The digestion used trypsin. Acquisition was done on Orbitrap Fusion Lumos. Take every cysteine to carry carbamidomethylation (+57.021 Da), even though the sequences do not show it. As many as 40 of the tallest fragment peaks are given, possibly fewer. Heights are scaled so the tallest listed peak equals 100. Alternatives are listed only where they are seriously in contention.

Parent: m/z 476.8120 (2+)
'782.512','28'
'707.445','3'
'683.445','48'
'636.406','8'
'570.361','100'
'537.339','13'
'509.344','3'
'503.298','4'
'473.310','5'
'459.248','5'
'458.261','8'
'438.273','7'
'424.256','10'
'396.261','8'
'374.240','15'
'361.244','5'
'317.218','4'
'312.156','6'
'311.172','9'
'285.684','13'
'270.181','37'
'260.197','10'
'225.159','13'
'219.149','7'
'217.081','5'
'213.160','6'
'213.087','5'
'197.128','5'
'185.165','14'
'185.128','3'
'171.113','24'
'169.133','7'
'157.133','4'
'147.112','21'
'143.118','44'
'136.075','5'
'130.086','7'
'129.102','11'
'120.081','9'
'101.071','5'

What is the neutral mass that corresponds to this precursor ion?
That works out to 951.609 Da: (m/z − 1.00728) × 2.

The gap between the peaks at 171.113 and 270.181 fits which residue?
A gap of 99.068 fits valine (V), residue mass 99.068.

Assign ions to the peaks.
- y1-H2O, 129.10
- y1-NH3, 130.09
- a2, 143.12
- y1, 147.11
- internal PV-CO, 169.13
- b2, 171.11
- internal LV-CO, 185.17
- internal PV, 197.13
- internal LV, 213.16
- y2, 260.20
- b3, 270.18
- y6++, 285.68
- internal PVGG, 311.17
- y3, 317.22
- y4, 374.24
- internal PVGGI, 424.26
- y5, 473.31
- y6, 570.36
- b7, 636.41
- y7, 683.45
- y8, 782.51

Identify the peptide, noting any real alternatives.
1. GLVLPVGGIK, almost certain, 99%

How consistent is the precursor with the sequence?
The error is -2.4 ppm, given a calculated m/z of 476.8131.

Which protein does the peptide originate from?
Lon protease homolog 2, peroxisomal (LONP2, Q86WA8), residues 775 to 784.

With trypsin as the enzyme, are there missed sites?
Missed sites: 0.